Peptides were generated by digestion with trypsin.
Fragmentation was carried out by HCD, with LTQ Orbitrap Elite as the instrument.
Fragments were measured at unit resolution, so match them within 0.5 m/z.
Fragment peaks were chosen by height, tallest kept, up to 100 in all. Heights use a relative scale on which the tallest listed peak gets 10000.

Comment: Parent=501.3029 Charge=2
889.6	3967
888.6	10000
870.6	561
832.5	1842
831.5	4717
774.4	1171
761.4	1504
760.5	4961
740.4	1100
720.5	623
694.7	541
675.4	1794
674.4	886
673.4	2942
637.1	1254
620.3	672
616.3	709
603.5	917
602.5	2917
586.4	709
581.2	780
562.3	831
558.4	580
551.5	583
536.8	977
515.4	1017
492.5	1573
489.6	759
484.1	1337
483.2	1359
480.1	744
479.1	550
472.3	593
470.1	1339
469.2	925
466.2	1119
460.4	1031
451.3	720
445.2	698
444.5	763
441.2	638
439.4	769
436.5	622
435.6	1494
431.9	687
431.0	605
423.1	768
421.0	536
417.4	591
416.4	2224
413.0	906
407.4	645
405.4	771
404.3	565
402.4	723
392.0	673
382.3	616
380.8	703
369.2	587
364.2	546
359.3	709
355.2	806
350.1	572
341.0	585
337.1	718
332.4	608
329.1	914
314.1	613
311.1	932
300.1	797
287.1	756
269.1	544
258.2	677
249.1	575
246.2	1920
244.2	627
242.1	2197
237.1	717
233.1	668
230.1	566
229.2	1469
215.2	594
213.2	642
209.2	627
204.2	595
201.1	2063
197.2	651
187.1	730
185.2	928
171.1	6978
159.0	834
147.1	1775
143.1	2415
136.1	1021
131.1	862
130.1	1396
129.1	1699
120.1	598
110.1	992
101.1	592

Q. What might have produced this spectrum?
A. IGASASVGIVK (99%)

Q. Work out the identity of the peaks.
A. y1-H2O = 129.1, a2 = 143.1, y1 = 147.1, b2 = 171.1, y2-NH3 = 229.2, b3 = 242.1, y2 = 246.2, b4-H2O = 311.1, b4 = 329.1, y3 = 359.3, b5-H2O = 382.3, y4 or y9²⁺ = 416.4, b6-H2O = 469.2, parent-H2O²⁺ = 492.5, y5 = 515.4, b7 = 586.4, y6 = 602.5, y6+i = 603.5, y7 = 673.4, y7+i = 674.4, y8 = 760.5, y8+i = 761.4, y9 = 831.5, y9+i = 832.5, y10 = 888.6, y10+i = 889.6

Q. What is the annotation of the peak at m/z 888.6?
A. Assignment for m/z 888.6: y10, i.e. the last 10 residues (GASASVGIVK), charge 1+.